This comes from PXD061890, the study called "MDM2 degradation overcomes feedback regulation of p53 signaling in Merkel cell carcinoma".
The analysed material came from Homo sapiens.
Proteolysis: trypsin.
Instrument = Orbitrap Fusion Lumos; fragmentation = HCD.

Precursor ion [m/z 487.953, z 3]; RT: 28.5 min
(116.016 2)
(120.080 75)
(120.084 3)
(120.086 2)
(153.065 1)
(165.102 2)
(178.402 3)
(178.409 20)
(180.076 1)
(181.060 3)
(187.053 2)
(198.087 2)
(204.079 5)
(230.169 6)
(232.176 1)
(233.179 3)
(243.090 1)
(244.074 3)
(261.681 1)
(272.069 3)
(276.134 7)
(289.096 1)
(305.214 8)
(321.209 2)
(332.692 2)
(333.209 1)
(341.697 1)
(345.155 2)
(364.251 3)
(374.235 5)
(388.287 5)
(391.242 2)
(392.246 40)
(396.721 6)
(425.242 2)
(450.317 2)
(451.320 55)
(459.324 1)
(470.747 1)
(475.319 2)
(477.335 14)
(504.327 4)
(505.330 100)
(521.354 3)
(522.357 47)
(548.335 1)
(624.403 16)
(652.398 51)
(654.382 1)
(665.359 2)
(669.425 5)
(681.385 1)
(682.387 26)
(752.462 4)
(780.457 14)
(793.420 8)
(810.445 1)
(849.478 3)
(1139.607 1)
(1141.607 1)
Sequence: (tmtpro)-SLFQC(cam)AK(tmtpro) (confidence 0.98)
Chemical formula: C53[13C]14H110N12[15N]4O17S
Share of listed intensity explained: 80%
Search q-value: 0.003
From protein: Zinc finger protein 592 (ZNF592, Q92610)
Fragment ions:
451.320 y1
522.357 y2
261.681 y2²⁺
682.387 y3
341.697 y3²⁺
810.445 y4
392.246 b1
505.330 b2
652.398 b3
780.457 b4
665.359 y3-NH3
793.420 y4-NH3
470.747 y5-NH3²⁺
364.251 a1
477.335 a2
624.403 a3
752.462 a4
276.134 int. FQ
289.096 int. QC(cam)
120.080 immonium F
305.214 cleaved tag